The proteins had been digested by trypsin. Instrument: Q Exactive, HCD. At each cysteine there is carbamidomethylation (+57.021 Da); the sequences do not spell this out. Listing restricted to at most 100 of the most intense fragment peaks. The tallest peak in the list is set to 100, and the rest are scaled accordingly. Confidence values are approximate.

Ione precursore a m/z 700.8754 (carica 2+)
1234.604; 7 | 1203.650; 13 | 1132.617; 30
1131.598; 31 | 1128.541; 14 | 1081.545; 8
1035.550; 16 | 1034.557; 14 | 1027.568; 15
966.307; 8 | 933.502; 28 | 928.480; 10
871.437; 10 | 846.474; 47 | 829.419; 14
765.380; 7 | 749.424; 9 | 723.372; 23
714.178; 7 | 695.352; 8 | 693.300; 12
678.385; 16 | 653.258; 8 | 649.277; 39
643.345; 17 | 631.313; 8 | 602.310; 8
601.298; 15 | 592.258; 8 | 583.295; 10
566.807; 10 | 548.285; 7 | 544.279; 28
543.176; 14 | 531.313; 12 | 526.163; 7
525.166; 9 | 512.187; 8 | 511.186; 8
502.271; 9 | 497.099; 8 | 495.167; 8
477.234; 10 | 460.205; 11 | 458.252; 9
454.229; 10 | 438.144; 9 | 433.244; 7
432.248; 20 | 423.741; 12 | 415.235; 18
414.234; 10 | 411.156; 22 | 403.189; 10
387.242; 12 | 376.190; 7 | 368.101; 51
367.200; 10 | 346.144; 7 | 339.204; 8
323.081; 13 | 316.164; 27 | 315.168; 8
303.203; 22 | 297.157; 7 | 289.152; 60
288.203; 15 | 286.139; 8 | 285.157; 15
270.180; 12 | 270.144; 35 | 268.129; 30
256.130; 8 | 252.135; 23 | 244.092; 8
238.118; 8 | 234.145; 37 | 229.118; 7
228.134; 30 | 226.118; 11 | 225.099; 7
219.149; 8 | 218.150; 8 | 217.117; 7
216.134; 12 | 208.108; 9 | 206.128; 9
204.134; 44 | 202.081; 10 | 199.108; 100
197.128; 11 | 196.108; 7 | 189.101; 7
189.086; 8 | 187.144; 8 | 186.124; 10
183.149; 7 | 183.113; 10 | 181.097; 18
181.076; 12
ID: TPAPTSPAFVEVGK
ID confidence: 99%
Modified residues: none
Theoretical neutral mass: 1399.7347 Da
Matched intensity: 45%
Measured neutral mass: 1399.736 Da
Peak identities: {"181.10": "b2-18", "186.12": "y2-18", "199.11": "b2", "204.13": "y2", "238.12": "int SPA-18", "252.14": "b3-18", "256.13": "int SPA", "268.13": "int PTS-18", "270.14": "b3", "286.14": "int PTS", "303.20": "y3", "316.16": "int PAF", "339.20": "a4", "367.20": "b4", "376.19": "int FVE", "414.23": "y4-18", "415.24": "int PAFV", "423.74": "y8^2+", "432.25": "y4", "454.23": "int PAPTS", "458.25": "y9-18^2+", "531.31": "y5", "544.28": "int PAFVE", "601.30": "int PTSPAF", "643.35": "int PAFVEV", "678.39": "y6", "723.37": "b8", "749.42": "y7", "846.47": "y8", "933.50": "y9", "1034.56": "y10", "1131.60": "y11"}